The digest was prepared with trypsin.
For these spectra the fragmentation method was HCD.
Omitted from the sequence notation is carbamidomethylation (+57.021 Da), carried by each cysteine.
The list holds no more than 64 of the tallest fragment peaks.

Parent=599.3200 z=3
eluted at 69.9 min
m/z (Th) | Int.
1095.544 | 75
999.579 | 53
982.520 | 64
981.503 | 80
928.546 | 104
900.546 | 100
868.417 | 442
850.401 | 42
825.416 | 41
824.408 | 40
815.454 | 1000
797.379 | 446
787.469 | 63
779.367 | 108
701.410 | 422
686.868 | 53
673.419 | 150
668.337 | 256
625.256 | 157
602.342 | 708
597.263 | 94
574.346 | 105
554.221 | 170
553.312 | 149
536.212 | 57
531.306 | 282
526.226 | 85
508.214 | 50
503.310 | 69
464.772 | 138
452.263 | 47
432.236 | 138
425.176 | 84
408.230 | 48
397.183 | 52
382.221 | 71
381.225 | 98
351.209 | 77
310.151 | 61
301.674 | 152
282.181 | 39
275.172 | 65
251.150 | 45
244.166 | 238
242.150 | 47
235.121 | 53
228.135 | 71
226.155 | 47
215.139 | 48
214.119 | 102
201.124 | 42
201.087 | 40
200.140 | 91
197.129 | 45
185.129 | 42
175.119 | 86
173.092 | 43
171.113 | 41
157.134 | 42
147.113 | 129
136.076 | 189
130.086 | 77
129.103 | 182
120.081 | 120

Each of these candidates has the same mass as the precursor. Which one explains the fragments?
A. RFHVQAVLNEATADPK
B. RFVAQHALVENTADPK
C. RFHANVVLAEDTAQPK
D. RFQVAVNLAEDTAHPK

D
Count of matched b and y ions: 3 for A, 5 for B, 3 for C and 21 for D.

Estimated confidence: 99%
Matched peaks: 147.113 y1, 244.166 y2, 381.225 y3, 452.263 y4, 553.312 y5, 668.337 y6, 797.379 y7, 868.417 y8, 981.503 y9, 1095.544 y10, 432.236 b3, 531.306 b4, 602.342 b5, 301.674 b5++, 701.410 b6, 351.209 b6++, 815.454 b7, 408.230 b7++, 928.546 b8, 464.772 b8++, 999.579 b9, 129.103 y1-H2O, 130.086 y1-NH3, 226.155 y2-H2O, 779.367 y7-H2O, 850.401 y8-H2O, 503.310 a4, 574.346 a5, 673.419 a6, 900.546 a8, 157.134 internal LA-CO, 171.113 internal VA, 173.092 internal TA, 185.129 internal LA, 200.140 internal QV-CO, 201.087 internal AE, 214.119 internal VN, 228.135 internal QV, 235.121 internal HP, 310.151 internal TAH, 425.176 internal DTAH, 120.081 imm(F)